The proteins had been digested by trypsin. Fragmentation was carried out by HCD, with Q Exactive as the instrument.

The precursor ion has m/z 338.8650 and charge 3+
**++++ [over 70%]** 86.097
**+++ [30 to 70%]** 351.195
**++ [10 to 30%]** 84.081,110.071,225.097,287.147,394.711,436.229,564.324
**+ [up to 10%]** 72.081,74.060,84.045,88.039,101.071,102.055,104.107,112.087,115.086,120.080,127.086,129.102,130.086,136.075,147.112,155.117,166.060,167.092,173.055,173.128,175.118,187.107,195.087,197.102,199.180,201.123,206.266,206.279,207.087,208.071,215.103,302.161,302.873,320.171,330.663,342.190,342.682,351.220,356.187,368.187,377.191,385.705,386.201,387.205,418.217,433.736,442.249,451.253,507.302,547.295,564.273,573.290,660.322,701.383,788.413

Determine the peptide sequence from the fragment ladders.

A neutral mass of 1013.573 Da follows from the precursor at m/z 338.8650 with charge 3+.

y series (read from the C-terminus; start 19.018, water plus a proton):
y1 147.112: +128.094 = K
y 507.302: +360.190 = an unread stretch
y 564.324: +57.022 = G
y 701.383: +137.059 = H
y 788.413: +87.030 = S
The gap from the last y ion to the whole peptide (MH+) is 226.17, which corresponds to a gap consistent with L/I + L/I

What the steps support is <gap 226.17>SHG<gap 360.190>K; they leave the rest open.

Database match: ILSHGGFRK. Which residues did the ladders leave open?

Gap 226.17 -> IL (226.168)
Gap 360.190 -> GFR (360.191)
Peptide mass: 1013.577 Da (calculated).

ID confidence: almost certain
Peak identities: 74.060 is y1++, 84.081 is immonium K-NH3, 86.097 is immonium L/I, 110.071 is immonium H, 112.087 is immonium R-NH3, 120.080 is immonium F, 129.102 is y1-H2O, 130.086 is y1-NH3, 147.112 is y1, 167.092 is internal HG-CO, 173.128 is internal LS-CO, 195.087 is internal HG, 197.102 is internal SH-CO, 199.180 is a2, 201.123 is internal LS, 207.087 is internal SH-H2O, 225.097 is internal SH, 342.682 is y6-NH3++, 351.195 is y6++, 385.705 is y7-H2O++, 386.201 is y7-NH3++, 394.711 is y7++, 418.217 is internal GGFR, 442.249 is y8-H2O++, 451.253 is y8++, 507.302 is y4, 547.295 is b6-H2O, 564.324 is y5, 701.383 is y6, 788.413 is y7